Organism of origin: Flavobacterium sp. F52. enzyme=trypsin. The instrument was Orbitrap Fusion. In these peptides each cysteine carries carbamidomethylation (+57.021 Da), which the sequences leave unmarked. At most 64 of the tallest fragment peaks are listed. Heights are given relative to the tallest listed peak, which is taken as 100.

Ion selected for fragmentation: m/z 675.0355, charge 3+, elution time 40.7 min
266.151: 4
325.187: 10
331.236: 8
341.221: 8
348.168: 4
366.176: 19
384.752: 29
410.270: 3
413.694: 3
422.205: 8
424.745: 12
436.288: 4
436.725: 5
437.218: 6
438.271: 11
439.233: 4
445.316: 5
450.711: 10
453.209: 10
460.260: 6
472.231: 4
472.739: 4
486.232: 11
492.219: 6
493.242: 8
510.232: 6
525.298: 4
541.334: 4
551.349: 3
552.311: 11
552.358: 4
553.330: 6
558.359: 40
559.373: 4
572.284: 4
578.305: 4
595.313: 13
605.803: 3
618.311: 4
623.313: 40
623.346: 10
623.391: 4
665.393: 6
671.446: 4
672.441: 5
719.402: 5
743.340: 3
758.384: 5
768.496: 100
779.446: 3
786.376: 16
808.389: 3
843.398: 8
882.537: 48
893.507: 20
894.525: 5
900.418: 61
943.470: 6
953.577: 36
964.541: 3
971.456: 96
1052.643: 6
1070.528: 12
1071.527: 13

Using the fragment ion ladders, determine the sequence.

The precursor has m/z 675.0355 and charge 3+, which gives a neutral mass of 2022.085 Da.

y ladder from the C-terminus, baseline water + proton = 19.018:
y ion 331.236: +312.218 = perhaps R + R
y ion 558.359: +227.123 = a gap (could be A + R, or L/I + N, or Q + V, in either order)
y ion 671.446: +113.087 = L/I
y ion 768.496: +97.050 = P
y ion 882.537: +114.041 = N
y ion 953.577: +71.040 = A
y ion 1052.643: +99.066 = V
The gap from the last y ion to the whole peptide (MH+) is 970.45, which corresponds to an unresolved gap

Reading from the N-terminal end, the b series starts at a proton (1.007):
b ion 366.176: +365.169 = an unresolved gap
b ion 453.209: +87.033 = S
b ion 510.232: +57.023 = G
b ion 623.313: +113.081 = L/I
b ion 786.376: +163.063 = Y
b ion 843.398: +57.022 = G
b ion 900.418: +57.020 = G
b ion 971.456: +71.038 = A
b ion 1070.528: +99.072 = V

These singly charged ions give only part of the sequence: [365.169]SGLYGGAVANPL[227.123][312.218]. Leu and Ile weigh the same, so both are written L.

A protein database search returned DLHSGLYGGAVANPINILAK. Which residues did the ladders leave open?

Gap 365.169 -> DLH (365.170)
Gap 227.123 -> NI (227.127)
Gap 312.218 -> LAK (312.216)
Whole peptide: calculated 2022.090 Da, measured 2022.085.

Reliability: high
Peaks accounted for:
y3	331.236
y5	558.359
y6	671.446
y7	768.496
y7++	384.752
y8	882.537
y9	953.577
y10	1052.643
b3	366.176
b4	453.209
b5	510.232
b6	623.313
b7	786.376
b8	843.398
b8++	422.205
b9	900.418
b9++	450.711
b10	971.456
b10++	486.232
b11	1070.528
y5-NH3	541.334
b3-H2O	348.168
b5-H2O	492.219
a7	758.384
int. NPI	325.187
int. INI	341.221
int. PINI	438.271
b11 M+1	1071.527